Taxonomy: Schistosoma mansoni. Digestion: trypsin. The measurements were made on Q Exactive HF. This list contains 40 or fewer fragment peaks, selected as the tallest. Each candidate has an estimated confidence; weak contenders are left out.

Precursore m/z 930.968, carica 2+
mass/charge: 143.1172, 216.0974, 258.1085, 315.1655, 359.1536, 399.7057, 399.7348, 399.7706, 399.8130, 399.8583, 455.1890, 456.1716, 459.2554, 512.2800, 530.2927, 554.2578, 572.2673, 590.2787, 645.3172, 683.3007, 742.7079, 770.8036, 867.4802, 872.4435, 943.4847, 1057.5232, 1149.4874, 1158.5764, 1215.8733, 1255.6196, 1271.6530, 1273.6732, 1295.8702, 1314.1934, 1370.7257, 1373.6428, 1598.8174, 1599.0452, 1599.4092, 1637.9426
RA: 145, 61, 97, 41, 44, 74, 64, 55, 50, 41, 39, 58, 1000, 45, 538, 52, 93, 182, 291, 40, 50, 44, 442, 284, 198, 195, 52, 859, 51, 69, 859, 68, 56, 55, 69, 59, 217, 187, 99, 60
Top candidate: SSTTNVITNANLDAPAGSK [99%]
Chemical formula: C76H129N23O31 | Monoisotopic mass: 1859.9225 Da | Intensity explained: 70% | Backbone bonds with an ion: 9 of 18
Marked peaks: 459.2554 is y5, 1271.6530 is y13, 1158.5764 is y12, 530.2927 is y6, 645.3172 is y7, 872.4435 is y9, 943.4847 is y10, 1057.5232 is y11, 590.2787 is b6, 258.1085 is b3-H2O, 572.2673 is b6-H2O, 1370.7257 is y14, 216.0974 is TN internal, 512.2800 is y6-H2O, 359.1536 is b4-H2O, 315.1655 is TNV internal